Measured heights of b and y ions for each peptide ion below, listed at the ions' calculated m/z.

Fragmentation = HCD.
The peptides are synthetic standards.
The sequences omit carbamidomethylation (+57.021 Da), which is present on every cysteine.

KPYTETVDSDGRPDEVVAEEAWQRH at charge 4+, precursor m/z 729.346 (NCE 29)
<pre>
pk 156.077 100 y1
pk 220.622 2 y3²⁺
pk 226.155 18 b2
pk 312.178 13 y2
pk 313.662 14 y4²⁺
pk 349.180 15 y5²⁺
pk 389.218 7 b3
pk 413.701 13 y6²⁺
pk 440.236 29 y3
pk 478.223 17 y7²⁺
pk 490.266 5 b4
pk 513.741 22 y8²⁺
pk 563.275 6 y9²⁺
pk 593.624 38 y15³⁺
pk 597.279 3 b16³⁺
pk 619.309 6 b5
pk 626.316 52 y4
pk 631.966 2 y16³⁺
pk 660.977 32 y17³⁺
pk 675.320 3 b12²⁺
pk 677.331 5 y11²⁺
pk 697.353 56 y5
pk 720.356 17 b6
pk 732.342 3 y19³⁺
pk 766.024 5 y20³⁺
pk 781.360 7 b14²⁺
pk 783.371 4 y13²⁺
pk 809.039 3 y21³⁺
pk 819.425 6 b7
pk 826.395 33 y6
pk 842.721 9 y22³⁺
pk 845.881 41 b15²⁺
pk 889.932 13 y15²⁺
pk 895.416 86 b16²⁺
pk 920.435 19 b24³⁺
pk 929.427 30 y24³⁺
pk 934.452 20 b8
pk 944.950 50 b17²⁺
pk 947.446 6 y16²⁺
pk 955.438 25 y7
pk 980.468 42 b18²⁺
pk 990.962 9 y17²⁺
pk 1021.484 4 b9
pk 1026.475 25 y8
pk 1044.990 28 b19²⁺
pk 1048.475 10 y18²⁺
pk 1098.009 5 y19²⁺
pk 1109.511 12 b20²⁺
pk 1125.544 5 y9
pk 1136.511 14 b10
pk 1145.030 7 b21²⁺
pk 1148.533 7 y20²⁺
pk 1213.054 3 y21²⁺
pk 1263.578 7 y22²⁺
</pre>

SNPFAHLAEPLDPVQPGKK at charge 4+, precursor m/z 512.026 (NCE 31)
<pre>
pk 147.113 20 y1
pk 202.082 72 b2
pk 215.145 9 y4²⁺
pk 275.208 5 y2
pk 332.229 7 y3
pk 377.235 87 y7²⁺
pk 384.195 13 b7²⁺
pk 429.282 100 y4
pk 434.748 16 y8²⁺
pk 532.762 3 b10²⁺
pk 539.816 36 y10²⁺
pk 557.341 25 y5
pk 582.989 2 y16³⁺
pk 604.338 23 y11²⁺
pk 615.340 15 y17³⁺
pk 639.856 2 y12²⁺
pk 656.409 14 y6
pk 696.398 3 y13²⁺
pk 753.462 94 y7
pk 767.383 33 b7
pk 800.446 3 y15²⁺
pk 868.489 41 y8
pk 967.463 6 b9
pk 981.573 6 y9
pk 1078.625 7 y10
</pre>

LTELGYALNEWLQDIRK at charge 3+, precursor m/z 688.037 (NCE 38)
<pre>
pk 147.113 8 y1
pk 215.139 64 b2
pk 303.214 19 y2
pk 344.182 20 b3
pk 416.298 100 y3
pk 457.266 2 b4
pk 479.777 6 y7²⁺
pk 514.287 6 b5
pk 531.325 33 y4
pk 601.320 8 y9²⁺
pk 657.862 6 y10²⁺
pk 659.383 54 y5
pk 693.380 12 y11²⁺
pk 772.468 61 y6
pk 774.912 5 y12²⁺
pk 803.423 7 y13²⁺
pk 859.965 3 y14²⁺
pk 958.547 68 y7
pk 1087.589 37 y8
pk 1201.632 67 y9
pk 1314.716 29 y10
pk 1385.754 22 y11
pk 1605.838 5 y13
</pre>

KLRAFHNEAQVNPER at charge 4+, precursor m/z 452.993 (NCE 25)
<pre>
pk 175.119 5 y1
pk 201.111 16 y3²⁺
pk 258.132 2 y4²⁺
pk 304.162 3 y2
pk 307.666 1 y5²⁺
pk 332.851 4 b8³⁺
pk 356.530 6 b9³⁺
pk 377.230 1 b6²⁺
pk 399.216 22 b10³⁺
pk 401.214 72 y3
pk 432.239 1 b11³⁺
pk 434.251 2 b7²⁺
pk 470.253 8 b12³⁺
pk 498.772 6 b8²⁺
pk 515.257 26 y4
pk 534.291 33 b9²⁺
pk 598.320 100 b10²⁺
pk 614.326 8 y5
pk 647.854 34 b11²⁺
pk 704.876 8 b12²⁺
pk 742.384 1 y6
pk 753.452 1 b6
</pre>